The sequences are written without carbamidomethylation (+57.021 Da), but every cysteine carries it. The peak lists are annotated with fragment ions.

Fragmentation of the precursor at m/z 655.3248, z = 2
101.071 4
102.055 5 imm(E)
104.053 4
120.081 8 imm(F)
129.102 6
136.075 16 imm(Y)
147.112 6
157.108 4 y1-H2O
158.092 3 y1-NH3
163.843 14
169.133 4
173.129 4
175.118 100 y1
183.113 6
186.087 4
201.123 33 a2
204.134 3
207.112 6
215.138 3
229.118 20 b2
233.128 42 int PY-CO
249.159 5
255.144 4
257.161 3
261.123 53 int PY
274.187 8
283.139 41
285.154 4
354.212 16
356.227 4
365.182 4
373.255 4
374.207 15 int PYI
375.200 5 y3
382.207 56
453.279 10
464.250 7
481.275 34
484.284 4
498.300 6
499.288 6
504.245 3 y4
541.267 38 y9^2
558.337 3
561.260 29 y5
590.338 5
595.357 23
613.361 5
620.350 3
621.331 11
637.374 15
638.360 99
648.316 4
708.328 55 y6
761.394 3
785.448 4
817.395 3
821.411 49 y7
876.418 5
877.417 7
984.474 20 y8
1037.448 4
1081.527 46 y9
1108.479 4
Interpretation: VEPYIFGEAER, 99%
Modified residues: none
Matched intensity: 53%
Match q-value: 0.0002
Neutral mass: 1308.635 Da
Residues the ladder does not order: V1-E2, A9-E10

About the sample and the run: The material is from Marchantia polymorpha. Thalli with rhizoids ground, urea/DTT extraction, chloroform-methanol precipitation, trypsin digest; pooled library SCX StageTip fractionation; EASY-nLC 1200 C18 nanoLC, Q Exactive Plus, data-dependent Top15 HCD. Experimental condition: run type: fraction series; material: thallus with rhizoids; pooled conditions: Tak-1, Tak-2, Mpfer-1, Mpmri-1; extract: strong cation exchange fractionation; fraction: SCX fraction 6. The digestion used trypsin. Recorded with HCD fragmentation (instrument: Q Exactive Plus).